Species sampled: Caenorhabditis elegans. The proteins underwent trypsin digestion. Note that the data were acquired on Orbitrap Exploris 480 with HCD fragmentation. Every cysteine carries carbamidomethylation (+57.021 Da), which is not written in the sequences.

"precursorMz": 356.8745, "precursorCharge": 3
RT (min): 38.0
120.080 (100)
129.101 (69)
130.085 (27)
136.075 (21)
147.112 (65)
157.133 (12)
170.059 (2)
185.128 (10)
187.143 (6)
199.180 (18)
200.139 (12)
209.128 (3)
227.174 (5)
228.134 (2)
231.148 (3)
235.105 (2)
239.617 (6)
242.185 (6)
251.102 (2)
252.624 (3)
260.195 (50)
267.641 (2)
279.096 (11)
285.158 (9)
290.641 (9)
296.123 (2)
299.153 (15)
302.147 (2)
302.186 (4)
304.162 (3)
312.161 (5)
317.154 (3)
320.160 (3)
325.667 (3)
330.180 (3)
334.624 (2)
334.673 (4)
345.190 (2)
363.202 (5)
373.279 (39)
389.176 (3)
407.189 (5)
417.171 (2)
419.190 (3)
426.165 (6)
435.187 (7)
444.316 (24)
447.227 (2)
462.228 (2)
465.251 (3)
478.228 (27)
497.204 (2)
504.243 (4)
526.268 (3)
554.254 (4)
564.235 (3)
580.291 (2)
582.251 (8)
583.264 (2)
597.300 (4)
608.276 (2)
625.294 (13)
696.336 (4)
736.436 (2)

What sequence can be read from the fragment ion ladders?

Converting the precursor at m/z 356.8745 (3+) to neutral mass gives 1067.602 Da.

y series (read from the C-terminus; start 19.018, water plus a proton):
y1 147.112: +128.094 = K
y2 260.195: +113.083 = L/I
y3 373.279: +113.084 = L/I
y4 444.316: +71.037 = A
Delta mass, final y ion to intact peptide (MH+): 624.29 = a gap that this step does not resolve

Stepping through the b ions from the N-terminus, beginning from a proton (1.007):
b2 200.139: +199.132 = a gap (could be A + K, in either order)
b3 363.202: +163.063 = Y
b4 478.228: +115.026 = D
b5 625.294: +147.066 = F
b6 696.336: +71.042 = A
Gap between the last b ion and the whole peptide (MH+, less water): 354.26 = a gap that this step does not resolve

Combined: {199.132}YDFALLK. These steps give only the mass of each gap. Any L could be I.

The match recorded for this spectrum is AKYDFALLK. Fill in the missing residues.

The gap of 199.132 is AK, calculated 199.132.
Calculated mass 1067.602 Da; observed 1067.602 Da.

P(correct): 99%
Marked peaks: Imm-F 120.080; y1-H2O 129.101; y1-NH3 130.085; Imm-Y 136.075; y1 147.112; internal AL-CO 157.133; internal AL 185.128; y3²⁺ 187.143; internal LL-CO 199.180; b2 200.139; internal LL 227.174; b4²⁺ 239.617; y2-H2O 242.185; internal YD-CO 251.102; y2 260.195; internal YD 279.096; b3-H2O 345.190; b3 363.202; y3 373.279; internal KYD 407.189; internal YDF 426.165; y4 444.316; b4 478.228; internal YDFA 497.204; internal KYDF 554.254; a5 597.300; b5 625.294; b6 696.336